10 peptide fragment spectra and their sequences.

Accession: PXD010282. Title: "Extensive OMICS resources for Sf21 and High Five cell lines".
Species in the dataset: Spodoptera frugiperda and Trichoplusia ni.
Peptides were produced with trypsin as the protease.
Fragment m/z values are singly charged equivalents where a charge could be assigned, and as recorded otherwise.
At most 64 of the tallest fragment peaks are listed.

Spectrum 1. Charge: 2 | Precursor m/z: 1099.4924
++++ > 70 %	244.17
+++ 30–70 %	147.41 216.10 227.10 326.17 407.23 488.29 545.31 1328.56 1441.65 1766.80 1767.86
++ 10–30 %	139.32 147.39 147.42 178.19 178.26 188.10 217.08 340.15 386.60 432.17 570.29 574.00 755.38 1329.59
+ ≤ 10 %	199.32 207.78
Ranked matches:
  NTDTPEVLDAEDDNVYYPK - 90%
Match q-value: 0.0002
Peak assignments:
244.17,y2+
407.23,y3+
570.29,y4+
1328.56,y11+
1441.65,y12+
1766.80,y15+
216.10,b2+
432.17,b4+
188.10,a2+
217.08,int(TD)
227.10,int(PE)
326.17,int(PEV)

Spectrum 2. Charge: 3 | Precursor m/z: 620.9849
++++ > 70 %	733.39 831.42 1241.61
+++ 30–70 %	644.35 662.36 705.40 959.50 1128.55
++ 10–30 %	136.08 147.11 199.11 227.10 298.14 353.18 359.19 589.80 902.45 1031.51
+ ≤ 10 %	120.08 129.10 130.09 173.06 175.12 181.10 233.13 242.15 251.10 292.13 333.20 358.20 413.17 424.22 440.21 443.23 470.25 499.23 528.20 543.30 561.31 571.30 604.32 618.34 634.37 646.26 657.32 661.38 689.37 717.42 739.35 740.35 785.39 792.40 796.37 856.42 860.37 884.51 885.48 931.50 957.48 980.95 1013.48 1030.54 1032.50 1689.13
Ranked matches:
  RLGFSTAPEAPYTHWK - 99%
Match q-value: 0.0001
Peak assignments:
147.11,y1+
333.20,y2+
470.25,y3+
571.30,y4+
831.42,y6+
902.45,y7+
1031.51,y8+
1128.55,y9+
796.37,y14++
561.31,b5+
662.36,b6+
733.39,b7+
959.50,b9+
1030.54,b10+
129.10,y1-H2O+
130.09,y1-NH3+
1013.48,y8-H2O+
543.30,b5-H2O+
644.35,b6-H2O+
358.20,b7-H2O++
634.37,a6+
705.40,a7+
931.50,a9+
199.11,int(PE-CO)
227.10,int(PE)
292.13,int(GFS)
298.14,int(APE)
499.23,int(PYTH)
120.08,imm. F
136.08,imm. Y

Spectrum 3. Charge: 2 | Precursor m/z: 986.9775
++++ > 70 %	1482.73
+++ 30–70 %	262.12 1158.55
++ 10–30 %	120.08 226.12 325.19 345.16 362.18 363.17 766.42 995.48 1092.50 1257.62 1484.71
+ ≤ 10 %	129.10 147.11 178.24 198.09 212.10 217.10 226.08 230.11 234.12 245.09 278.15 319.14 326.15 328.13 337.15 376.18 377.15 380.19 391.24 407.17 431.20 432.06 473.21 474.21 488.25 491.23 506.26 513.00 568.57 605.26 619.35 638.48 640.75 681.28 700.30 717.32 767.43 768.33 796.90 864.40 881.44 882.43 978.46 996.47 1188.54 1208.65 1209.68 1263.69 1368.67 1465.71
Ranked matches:
  FNTQPQVYNDFLDIMK - 99%
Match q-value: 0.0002
Peak assignments:
147.11,y1+
278.15,y2+
391.24,y3+
506.26,y4+
619.35,y5+
766.42,y6+
881.44,y7+
995.48,y8+
1158.55,y9+
1257.62,y10+
1482.73,y12+
262.12,b2+
363.17,b3+
491.23,b4+
978.46,b8+
1092.50,b9+
129.10,y1-H2O+
488.25,y4-H2O+
1368.67,y11-NH3+
1465.71,y12-NH3+
796.90,y13-H2O++
245.09,b2-NH3+
345.16,b3-H2O+
473.21,b4-H2O+
474.21,b4-NH3+
234.12,a2+
212.10,int(TQ-H2O)
226.12,int(QP)
230.11,int(TQ)
325.19,int(PQV)
376.18,int(DFL)
377.15,int(NDF)
717.32,int(PQVYND)
120.08,imm. F

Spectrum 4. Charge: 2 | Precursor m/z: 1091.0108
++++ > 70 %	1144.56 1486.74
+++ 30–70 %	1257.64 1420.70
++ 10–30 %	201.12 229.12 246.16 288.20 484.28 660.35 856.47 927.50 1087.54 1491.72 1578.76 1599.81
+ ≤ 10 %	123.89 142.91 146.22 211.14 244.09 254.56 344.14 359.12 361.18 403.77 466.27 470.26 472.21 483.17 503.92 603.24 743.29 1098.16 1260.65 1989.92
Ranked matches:
  DLDQMSAYLGC[Carbamidomethyl]APVWLDAR - 99%
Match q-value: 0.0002
Peak assignments:
246.16,y2+
361.18,y3+
660.35,y5+
856.47,y7+
927.50,y8+
1087.54,y9+
1144.56,y10+
1257.64,y11+
1420.70,y12+
1491.72,y13+
1578.76,y14+
229.12,b2+
344.14,b3+
472.21,b4+
603.24,b5+
743.29,b7-H2O+
201.12,a2+
244.09,int(DQ)

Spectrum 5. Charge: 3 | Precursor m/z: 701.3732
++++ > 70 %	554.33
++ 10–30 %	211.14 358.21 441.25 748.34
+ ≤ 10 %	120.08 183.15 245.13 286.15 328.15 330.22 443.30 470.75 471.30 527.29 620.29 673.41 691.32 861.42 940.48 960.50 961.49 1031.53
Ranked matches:
  VWNSVSLATLAVIGAGQMER - 90%
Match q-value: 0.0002
Peak assignments:
620.29,y5+
691.32,y6+
748.34,y7+
861.42,y8+
960.50,y9+
1031.53,y10+
286.15,b2+
940.48,b9-H2O+

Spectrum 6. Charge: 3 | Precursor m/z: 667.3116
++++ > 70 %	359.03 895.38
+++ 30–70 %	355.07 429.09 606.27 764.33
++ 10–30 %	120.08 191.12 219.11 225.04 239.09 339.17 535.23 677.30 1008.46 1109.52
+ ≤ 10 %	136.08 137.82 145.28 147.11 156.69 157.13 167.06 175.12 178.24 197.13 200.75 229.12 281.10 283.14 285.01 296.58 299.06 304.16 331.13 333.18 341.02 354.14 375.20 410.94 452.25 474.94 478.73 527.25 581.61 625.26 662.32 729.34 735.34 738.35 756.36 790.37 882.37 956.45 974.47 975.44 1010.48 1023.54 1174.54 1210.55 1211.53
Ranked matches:
  AFIDSGAQTTIMSAAC[Carbamidomethyl]AER - 99%
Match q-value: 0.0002
Peak assignments:
175.12,y1+
304.16,y2+
375.20,y3+
535.23,y4+
606.27,y5+
677.30,y6+
764.33,y7+
895.38,y8+
1008.46,y9+
1109.52,y10+
1210.55,y11+
219.11,b2+
662.32,b7+
790.37,b8+
974.47,b10-H2O+
975.44,b10-NH3+
191.12,a2+
229.12,int(ID)
120.08,imm. F

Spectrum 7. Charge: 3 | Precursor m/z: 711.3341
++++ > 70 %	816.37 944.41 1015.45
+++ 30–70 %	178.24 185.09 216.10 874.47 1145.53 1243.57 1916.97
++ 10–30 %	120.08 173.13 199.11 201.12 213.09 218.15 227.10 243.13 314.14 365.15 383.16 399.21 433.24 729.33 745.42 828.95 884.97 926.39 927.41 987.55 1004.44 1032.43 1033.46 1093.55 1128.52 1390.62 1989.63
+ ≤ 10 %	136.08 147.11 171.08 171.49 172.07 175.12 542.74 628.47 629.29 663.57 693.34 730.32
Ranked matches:
  DPTSVELFDLAQSNSEHSR - 99%
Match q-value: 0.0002
Peak assignments:
175.12,y1+
399.21,y3+
729.33,y6+
816.37,y7+
944.41,y8+
1015.45,y9+
1128.52,y10+
1243.57,y11+
1390.62,y12+
213.09,b2+
314.14,b3+
629.29,b6+
1004.44,b9+
926.39,y8-H2O+
383.16,b4-H2O+
927.41,b17-NH3++
185.09,a2+
199.11,int(PT)
216.10,int(QS)
243.13,int(EL)
120.08,imm. F

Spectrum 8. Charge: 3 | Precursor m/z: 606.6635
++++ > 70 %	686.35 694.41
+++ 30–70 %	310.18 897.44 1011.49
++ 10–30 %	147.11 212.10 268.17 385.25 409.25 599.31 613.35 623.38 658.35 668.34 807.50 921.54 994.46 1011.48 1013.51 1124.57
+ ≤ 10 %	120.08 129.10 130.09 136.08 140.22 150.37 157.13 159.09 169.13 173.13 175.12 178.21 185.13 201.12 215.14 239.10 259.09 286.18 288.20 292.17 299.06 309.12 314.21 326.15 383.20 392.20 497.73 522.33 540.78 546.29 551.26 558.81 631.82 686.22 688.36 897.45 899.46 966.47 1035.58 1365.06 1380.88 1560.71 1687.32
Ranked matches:
  ALREESPNNLATLVYK - 99%
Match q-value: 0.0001
Peak assignments:
147.11,y1+
310.18,y2+
409.25,y3+
522.33,y4+
623.38,y5+
694.41,y6+
807.50,y7+
921.54,y8+
1035.58,y9+
185.13,b2+
599.31,b5+
686.35,b6+
392.20,b7++
897.44,b8+
1011.48,b9+
1124.57,b10+
129.10,y1-H2O+
130.09,y1-NH3+
292.17,y2-H2O+
668.34,b6-H2O+
383.20,b7-H2O++
994.46,b9-NH3+
497.73,b9-NH3++
157.13,a2+
658.35,a6+
212.10,int(PN)
215.14,int(TL)
259.09,int(EE)
268.17,int(LAT-H2O)
286.18,int(LAT)
314.21,int(TLV)
326.15,int(PNN)
385.25,int(ATLV)
136.08,imm. Y

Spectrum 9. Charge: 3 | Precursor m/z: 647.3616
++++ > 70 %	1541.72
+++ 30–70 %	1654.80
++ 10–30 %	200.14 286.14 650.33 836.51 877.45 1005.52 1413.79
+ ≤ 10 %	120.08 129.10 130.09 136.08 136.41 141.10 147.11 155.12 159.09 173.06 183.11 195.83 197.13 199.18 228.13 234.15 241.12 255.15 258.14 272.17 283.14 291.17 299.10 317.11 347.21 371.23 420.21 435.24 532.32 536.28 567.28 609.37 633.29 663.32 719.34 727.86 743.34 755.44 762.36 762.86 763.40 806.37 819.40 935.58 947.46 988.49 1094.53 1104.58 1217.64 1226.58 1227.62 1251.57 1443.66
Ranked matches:
  NINGKPVLVQNINTYPR - 99%
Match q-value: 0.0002
Peak assignments:
272.17,y2+
435.24,y3+
536.28,y4+
650.33,y5+
763.40,y6+
877.45,y7+
1005.52,y8+
1104.58,y9+
1413.79,y12+
228.13,b2+
836.51,b8+
935.58,b9+
532.32,b10++
255.15,y2-NH3+
633.29,y5-NH3+
988.49,y8-NH3+
200.14,a2+
136.08,imm. Y

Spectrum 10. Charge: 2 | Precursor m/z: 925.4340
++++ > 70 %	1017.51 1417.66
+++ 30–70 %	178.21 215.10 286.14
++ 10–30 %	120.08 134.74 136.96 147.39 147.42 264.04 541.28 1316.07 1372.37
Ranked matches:
  VDAFGEDVSFELGAEHK - 90%
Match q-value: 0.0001
Peak assignments:
541.28,y5+
1017.51,y9+
1417.66,y13+
215.10,b2+
286.14,b3+
120.08,imm. F